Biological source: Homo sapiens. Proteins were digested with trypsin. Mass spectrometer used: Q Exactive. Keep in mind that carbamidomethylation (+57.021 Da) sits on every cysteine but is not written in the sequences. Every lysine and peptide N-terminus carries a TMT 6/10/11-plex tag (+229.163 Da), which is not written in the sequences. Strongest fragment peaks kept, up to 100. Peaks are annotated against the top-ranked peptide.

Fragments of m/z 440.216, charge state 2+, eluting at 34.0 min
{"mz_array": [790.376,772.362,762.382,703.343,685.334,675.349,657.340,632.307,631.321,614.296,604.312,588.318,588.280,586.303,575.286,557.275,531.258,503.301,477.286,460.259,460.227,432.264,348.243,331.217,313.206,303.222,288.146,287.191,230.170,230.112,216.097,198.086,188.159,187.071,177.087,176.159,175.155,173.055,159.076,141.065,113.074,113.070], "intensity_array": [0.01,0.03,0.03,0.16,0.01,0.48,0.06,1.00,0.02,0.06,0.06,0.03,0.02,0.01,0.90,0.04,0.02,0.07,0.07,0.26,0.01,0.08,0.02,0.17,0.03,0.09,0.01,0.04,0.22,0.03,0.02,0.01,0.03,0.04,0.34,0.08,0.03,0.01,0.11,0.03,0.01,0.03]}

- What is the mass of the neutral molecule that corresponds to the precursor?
  Result 878.417 Da; calc: (m/z − 1.00728) × 2.

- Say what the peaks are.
  177.087 → y2 +SA
331.217 → b1 +T
460.259 → b2 +E
575.286 → b3 +N[Deamidated]
632.307 → b4 +G
703.343 → b5 +A
790.376 → b6 +S
159.076 → y2-18
230.112 → y3-18
557.275 → b3-18
614.296 → b4-18
685.334 → b5-18
772.362 → b6-18
303.222 → a1
432.264 → a2
604.312 → a4
675.349 → a5
762.382 → a6
173.055 → N[Deamidated]G internal
198.086 → GAS-18 internal
216.097 → GAS internal
230.170 → tag ion

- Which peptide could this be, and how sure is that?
  TEN[Deamidated]GASA, almost certain, 99%

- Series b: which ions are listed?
  b1, b2, b3, b4, b5 and b6.

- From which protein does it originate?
  Parathymosin (PTMS, P20962), residues 96 to 102.

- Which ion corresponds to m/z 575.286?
  m/z 575.286 is due to b3, that is, the first 3 residues (TEN), charge 1+.

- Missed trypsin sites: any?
  Missed sites: 0.